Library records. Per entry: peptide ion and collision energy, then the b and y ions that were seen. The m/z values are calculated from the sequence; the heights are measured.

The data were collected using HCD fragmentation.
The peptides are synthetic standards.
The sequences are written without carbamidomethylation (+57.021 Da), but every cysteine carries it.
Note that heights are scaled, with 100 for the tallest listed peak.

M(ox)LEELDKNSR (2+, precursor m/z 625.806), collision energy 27
175.119	6	y1
261.127	57	b2
262.151	8	y2
376.194	20	y3
390.169	47	b3
431.225	6	y7^2
495.746	37	y8^2
504.289	58	y4
519.212	27	b4
552.288	23	y9^2
619.316	54	y5
632.296	7	b5
732.400	51	y6
747.323	18	b6
861.442	77	y7
875.418	2	b7
990.485	100	y8
1076.493	3	b9
1103.569	12	y9

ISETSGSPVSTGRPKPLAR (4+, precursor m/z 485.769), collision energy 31
175.119	6	y1
201.123	8	b2
228.650	2	y4^2
361.552	2	y10^3
426.926	26	y12^3
447.785	5	y8^2
455.937	3	y13^3
456.293	3	y4
498.309	10	y9^2
537.637	2	y16^3
541.825	100	y10^2
591.359	30	y11^2
639.886	79	y12^2
662.299	3	b7
681.441	5	y6
683.402	12	y13^2
711.912	35	y14^2
755.428	39	y15^2
805.952	35	y16^2

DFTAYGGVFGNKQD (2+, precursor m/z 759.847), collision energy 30
134.045	11	y1
262.103	24	y2
263.103	90	b2
364.150	79	b3
390.198	45	y3
435.187	34	b4
504.241	18	y4
542.757	6	y10^2
561.263	56	y5
598.251	11	b5
628.799	3	y12^2
629.299	2	b12^2
655.272	5	b6
708.331	74	y6
712.294	10	b7
807.400	11	y7
811.362	6	b8
864.421	27	y8
921.442	100	y9
958.430	2	b9
1084.506	66	y10
1155.543	32	y11
1256.591	15	y12
1257.590	8	b12

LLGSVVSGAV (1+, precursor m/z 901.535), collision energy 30
189.123	38	y2
227.175	54	b2
284.197	31	b3
333.177	34	y4
371.229	69	b4
432.245	57	y5
470.297	100	b5
531.314	16	y6
569.366	44	b6
656.398	20	b7
784.456	25	b9

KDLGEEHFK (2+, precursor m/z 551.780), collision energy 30
147.113	47	y1
244.129	13	b2
294.181	30	y2
357.213	7	b3
405.193	13	b7^2
414.235	10	b4
431.240	13	y3
478.727	10	b8^2
487.733	10	y8^2
543.277	100	b5
560.283	10	y4
672.320	10	b6
746.347	43	y6
809.379	30	b7
859.431	53	y7
956.447	27	b8
974.458	93	y8

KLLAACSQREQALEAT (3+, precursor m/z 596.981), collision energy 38
120.066	100	y1
191.103	35	y2
242.186	15	b2
320.145	1	y3
355.270	17	b3
426.307	15	b4
497.345	9	b5
514.787	2	b9^2
579.308	10	b10^2
643.338	38	b11^2
657.375	3	b6
678.856	38	b12^2
735.398	9	b13^2
799.920	7	b14^2

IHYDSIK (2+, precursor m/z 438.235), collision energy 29
147.113	24	y1
251.150	34	b2
260.197	4	y2
347.229	14	y3
381.693	100	y6^2
414.214	4	b3
462.256	7	y4
529.241	3	b4
616.273	10	b5
625.319	53	y5
729.357	1	b6
762.378	14	y6